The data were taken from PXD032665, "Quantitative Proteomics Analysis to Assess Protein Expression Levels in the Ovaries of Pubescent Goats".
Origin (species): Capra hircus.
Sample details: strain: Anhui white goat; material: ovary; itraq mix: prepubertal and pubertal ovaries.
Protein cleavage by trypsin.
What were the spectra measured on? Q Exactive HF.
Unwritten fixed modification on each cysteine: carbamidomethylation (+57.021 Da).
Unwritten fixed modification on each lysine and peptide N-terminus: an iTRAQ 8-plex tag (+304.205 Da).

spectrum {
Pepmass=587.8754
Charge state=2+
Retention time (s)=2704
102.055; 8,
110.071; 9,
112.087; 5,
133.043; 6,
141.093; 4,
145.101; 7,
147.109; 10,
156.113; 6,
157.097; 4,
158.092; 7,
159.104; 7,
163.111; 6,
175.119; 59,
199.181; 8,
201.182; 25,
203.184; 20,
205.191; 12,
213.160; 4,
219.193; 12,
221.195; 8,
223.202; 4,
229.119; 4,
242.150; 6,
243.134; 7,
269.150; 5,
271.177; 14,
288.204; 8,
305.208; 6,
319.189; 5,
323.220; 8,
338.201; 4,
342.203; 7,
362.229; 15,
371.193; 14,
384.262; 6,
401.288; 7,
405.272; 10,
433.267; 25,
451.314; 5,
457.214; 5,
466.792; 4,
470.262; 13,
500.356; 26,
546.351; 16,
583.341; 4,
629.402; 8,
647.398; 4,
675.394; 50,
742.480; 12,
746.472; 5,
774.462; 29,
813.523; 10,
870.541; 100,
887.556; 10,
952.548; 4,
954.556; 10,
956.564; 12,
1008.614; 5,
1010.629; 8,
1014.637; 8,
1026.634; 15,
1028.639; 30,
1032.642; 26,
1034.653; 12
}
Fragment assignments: immonium E 102.06, immonium R-NH3 112.09, y1-NH3 158.09, y1 175.12, y2-NH3 271.18, y2 288.20, IEV internal 342.20, b1 362.23, y3-NH3 384.26, y3 401.29, a2 405.27, b2 433.27, y4 500.36, b3 546.35, y5 629.40, b4 675.39, y6 742.48, a5 746.47, b5 774.46, y7 813.52, b6 887.56
Call: GAIEVLIR, 99%
Species: Capra hircus; Precursor neutral mass: 1173.736 Da